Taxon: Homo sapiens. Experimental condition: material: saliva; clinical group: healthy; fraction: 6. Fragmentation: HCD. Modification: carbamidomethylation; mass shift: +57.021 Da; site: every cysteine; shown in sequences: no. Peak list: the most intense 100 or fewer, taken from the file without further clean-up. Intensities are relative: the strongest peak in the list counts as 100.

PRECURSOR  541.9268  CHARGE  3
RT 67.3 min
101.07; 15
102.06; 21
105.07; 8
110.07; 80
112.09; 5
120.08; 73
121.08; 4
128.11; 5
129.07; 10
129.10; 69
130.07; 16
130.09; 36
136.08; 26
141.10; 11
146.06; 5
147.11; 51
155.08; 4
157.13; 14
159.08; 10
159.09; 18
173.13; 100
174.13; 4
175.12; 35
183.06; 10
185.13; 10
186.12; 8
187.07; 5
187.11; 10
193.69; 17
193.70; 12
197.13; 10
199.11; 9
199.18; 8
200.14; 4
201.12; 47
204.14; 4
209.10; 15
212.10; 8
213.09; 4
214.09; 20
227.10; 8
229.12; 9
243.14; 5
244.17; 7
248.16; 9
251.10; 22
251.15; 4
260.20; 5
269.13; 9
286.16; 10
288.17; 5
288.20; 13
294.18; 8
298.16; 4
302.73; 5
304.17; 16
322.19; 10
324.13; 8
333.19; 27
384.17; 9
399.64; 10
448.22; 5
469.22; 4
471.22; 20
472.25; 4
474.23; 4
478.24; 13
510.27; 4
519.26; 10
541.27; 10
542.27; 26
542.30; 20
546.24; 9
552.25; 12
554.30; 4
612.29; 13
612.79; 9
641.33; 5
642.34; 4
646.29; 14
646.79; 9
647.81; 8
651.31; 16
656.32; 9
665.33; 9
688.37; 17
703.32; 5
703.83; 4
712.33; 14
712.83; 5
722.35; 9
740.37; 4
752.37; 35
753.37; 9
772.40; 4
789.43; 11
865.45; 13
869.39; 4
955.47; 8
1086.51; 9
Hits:
1) SIEAHMEAVHADWK - 0.99
Mods: none
Calculated monoisotopic mass: 1622.7511 Da
Precursor mass error: +4.6 ppm
Intensity explained: 43%
Protein: Periplakin (PPL, O60437)
Location: 290-303
Residues whose order the peaks leave open: S1-I2, E7-A8
Assigned peaks:
ion	m/z
a2	173.13
imm(H)	110.07
y1-H2O	129.10
y1	147.11
b2	201.12
y1-NH3	130.09
y2	333.19
imm(E)	102.06
imm(W)	159.09
y12++	712.33
b12++	646.29
y8++	478.24
y10++	612.29
y4	519.26
y9	1086.51
y5	656.32
y10++ M+1	612.79
b12++ M+1	646.79
y8	955.47
int(HAD)	324.13
y11++	647.81
y12++ M+1	712.83
y12-H2O++	703.32
y3	448.22
b8	869.39
a2 M+1	174.13
y12-H2O++ M+1	703.83